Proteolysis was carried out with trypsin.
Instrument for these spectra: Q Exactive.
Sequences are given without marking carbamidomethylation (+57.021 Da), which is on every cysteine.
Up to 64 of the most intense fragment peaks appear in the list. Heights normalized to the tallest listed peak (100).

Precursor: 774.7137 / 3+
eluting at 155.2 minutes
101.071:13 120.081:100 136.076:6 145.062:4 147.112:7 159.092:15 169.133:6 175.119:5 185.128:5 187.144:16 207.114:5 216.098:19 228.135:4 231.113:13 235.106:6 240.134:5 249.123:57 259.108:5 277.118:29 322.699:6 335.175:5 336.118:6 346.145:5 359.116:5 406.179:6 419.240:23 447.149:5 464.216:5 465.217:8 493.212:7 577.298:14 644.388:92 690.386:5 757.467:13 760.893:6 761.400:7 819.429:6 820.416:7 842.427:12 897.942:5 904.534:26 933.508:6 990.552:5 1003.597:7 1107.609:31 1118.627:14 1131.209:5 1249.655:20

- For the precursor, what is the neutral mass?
  Neutral mass = 3 × (m/z − 1.00728) = 2321.119 Da.

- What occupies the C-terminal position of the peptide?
  R = arginine.

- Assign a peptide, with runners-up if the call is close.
  EFFSQYGDVMDVFIPKPFR
Conf.: 99%

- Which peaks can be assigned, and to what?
  m/z 120.08: Imm-F
m/z 644.39: y5
m/z 249.12: a2
m/z 277.12: b2
m/z 904.53: y7
m/z 419.24: y3
m/z 1249.66: y10
m/z 216.10: int. SQ
m/z 1118.63: y9
m/z 757.47: y6
m/z 231.11: int. VM
m/z 101.07: Imm-Q
m/z 842.43: y14(2+)
m/z 493.21: b4-H2O
m/z 1003.60: y8
m/z 761.40: y13(2+) isotope
m/z 136.08: Imm-Y
m/z 406.18: b3-H2O
m/z 760.89: y13(2+)
m/z 336.12: int. YGD
m/z 322.70: y5(2+)
m/z 235.11: int. FS
m/z 175.12: y1
m/z 259.11: b2-H2O
m/z 207.11: int. FS-CO
m/z 897.94: y15-NH3(2+)

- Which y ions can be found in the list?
  y1, y3, y5, y6, y7, y8, y9, y10, y13 and y14.

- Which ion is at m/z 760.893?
  The ion y13(2+) gives the peak at m/z 760.893; it corresponds to the last 13 residues (GDVMDVFIPKPFR), charge 2+.

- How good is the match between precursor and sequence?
  That is an error of +0.1 ppm, since the calculated m/z is 774.7136.